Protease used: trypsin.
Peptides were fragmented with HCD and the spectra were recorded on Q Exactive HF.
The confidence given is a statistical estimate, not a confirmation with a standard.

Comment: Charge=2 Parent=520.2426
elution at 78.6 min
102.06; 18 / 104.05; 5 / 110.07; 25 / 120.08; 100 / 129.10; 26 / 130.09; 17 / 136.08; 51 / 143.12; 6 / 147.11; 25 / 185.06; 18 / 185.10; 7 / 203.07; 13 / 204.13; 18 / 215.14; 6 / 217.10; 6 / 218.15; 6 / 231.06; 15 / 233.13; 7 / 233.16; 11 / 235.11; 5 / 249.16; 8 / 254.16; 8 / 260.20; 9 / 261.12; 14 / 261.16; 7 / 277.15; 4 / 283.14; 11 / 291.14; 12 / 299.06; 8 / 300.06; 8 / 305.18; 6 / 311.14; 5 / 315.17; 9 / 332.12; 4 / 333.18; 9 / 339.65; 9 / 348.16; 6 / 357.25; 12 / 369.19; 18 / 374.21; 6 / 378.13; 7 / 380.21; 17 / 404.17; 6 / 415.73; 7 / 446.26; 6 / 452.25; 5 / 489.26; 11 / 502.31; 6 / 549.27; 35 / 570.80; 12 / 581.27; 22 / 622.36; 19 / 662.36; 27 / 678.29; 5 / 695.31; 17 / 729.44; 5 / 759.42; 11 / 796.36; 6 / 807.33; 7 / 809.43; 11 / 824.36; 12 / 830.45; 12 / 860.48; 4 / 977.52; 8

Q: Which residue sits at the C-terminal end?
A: K (lysine).

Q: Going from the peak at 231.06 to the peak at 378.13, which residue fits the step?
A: Observed difference: 147.07. Matching residue: phenylalanine (F). Residue mass: 147.07.

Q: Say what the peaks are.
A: 147.11 [y1] | 204.13 [y2] | 333.18 [y3] | 446.26 [y4] | 549.27 [y5] | 662.36 [y6] | 809.43 [y7] | 231.06 [b2] | 378.13 [b3] | 129.10 [y1-H2O] | 130.09 [y1-NH3] | 315.17 [y3-H2O] | 203.07 [a2] | 102.06 [Imm-E] | 120.08 [Imm-F]

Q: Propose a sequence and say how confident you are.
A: DDFLCLEGK - 99%

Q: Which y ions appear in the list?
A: y1, y2, y3, y4, y5, y6 and y7.